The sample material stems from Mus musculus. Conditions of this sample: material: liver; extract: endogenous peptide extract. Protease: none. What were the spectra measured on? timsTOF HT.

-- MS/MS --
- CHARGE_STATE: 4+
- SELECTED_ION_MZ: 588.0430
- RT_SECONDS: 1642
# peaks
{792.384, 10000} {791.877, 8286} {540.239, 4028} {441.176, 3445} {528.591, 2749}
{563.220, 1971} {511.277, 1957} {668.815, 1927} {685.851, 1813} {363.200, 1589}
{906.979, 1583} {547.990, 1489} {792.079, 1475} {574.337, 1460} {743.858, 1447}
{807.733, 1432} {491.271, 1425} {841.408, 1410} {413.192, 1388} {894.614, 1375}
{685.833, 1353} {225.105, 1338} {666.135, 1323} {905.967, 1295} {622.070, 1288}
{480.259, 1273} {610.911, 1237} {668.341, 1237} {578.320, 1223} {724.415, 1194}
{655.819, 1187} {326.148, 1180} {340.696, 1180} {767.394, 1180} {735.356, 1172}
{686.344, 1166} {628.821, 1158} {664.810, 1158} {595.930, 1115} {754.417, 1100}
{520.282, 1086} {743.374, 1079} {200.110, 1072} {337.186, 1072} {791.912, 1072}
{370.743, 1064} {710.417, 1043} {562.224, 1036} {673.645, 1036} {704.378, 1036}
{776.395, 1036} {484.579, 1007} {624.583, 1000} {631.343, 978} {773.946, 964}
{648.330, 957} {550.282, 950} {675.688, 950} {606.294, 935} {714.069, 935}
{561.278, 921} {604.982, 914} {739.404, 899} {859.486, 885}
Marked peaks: 511.28: y8++, 685.83: y11++, 791.88: y13++, 841.41: y14++, 561.28: y14+++, 326.15: b3, 441.18: b4, 540.24: b5, 668.34: b6, 767.39: b7, 664.81: b12++, 792.38: y13++ iso1
Best hit: SHTDVKVPDFSDYRRAEVLD (90%)
Modified residues: none
Calculated monoisotopic mass: 2348.1397 Da
Precursor mass error: +1.4 ppm
Matched intensity: 36%
Bond coverage: 7 of 19
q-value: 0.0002
Protein match: Cytochrome b-c1 complex subunit Rieske, mitochondrial (Uqcrfs1, Q9CR68)
Position in protein: 79-98
Species: Mus musculus
Neutral mass: 2348.143 Da